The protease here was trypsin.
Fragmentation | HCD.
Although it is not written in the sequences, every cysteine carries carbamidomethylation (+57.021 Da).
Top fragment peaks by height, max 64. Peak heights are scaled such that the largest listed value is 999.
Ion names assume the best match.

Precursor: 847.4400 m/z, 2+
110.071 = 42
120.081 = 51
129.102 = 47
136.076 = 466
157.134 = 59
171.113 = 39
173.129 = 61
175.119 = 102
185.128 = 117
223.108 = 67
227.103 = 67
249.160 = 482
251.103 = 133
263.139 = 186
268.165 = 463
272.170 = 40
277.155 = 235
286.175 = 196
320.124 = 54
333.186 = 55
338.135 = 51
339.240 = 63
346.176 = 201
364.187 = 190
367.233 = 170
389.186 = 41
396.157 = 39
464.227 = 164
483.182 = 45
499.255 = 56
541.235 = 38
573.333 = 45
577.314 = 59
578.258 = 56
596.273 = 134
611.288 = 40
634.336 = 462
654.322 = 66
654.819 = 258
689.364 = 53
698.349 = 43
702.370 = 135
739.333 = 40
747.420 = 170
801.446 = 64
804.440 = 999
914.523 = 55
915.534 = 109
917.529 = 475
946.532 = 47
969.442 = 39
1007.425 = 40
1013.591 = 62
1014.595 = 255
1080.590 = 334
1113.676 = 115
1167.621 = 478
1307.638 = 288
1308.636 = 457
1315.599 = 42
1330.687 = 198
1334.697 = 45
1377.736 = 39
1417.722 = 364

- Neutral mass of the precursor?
  The value is 1692.865 Da, the product of (m/z − 1.00728) and 2.

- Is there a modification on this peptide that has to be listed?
  No, none to report.

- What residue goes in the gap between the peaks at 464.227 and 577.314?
  That is a gap of 113.087, so it matches leucine or isoleucine (L/I) (residue mass 113.084).

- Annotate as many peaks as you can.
  175.119: y1 +R, 333.186: y3 +SA, 464.227: y4 +M, 577.314: y5 +L, 634.336: y6 +G, 747.420: y7 +L, 804.440: y8 +G, 917.529: y9 +L, 1080.590: y10 +Y, 1167.621: y11 +S, 1330.687: y12 +Y, 1417.722: y13 +S, 277.155: b2 +LY, 364.187: b3 +S, 346.176: b3-H2O, 596.273: b5-H2O, 249.160: a2, 171.113: int LG, 223.108: int YS-CO, 251.103: int YS, 320.124: int SYS-H2O, 338.135: int SYS, 389.186: int GLMS, 136.076: imm Y

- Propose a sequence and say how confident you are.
  LYSYSYLGLGLMSAR
How sure: 0.90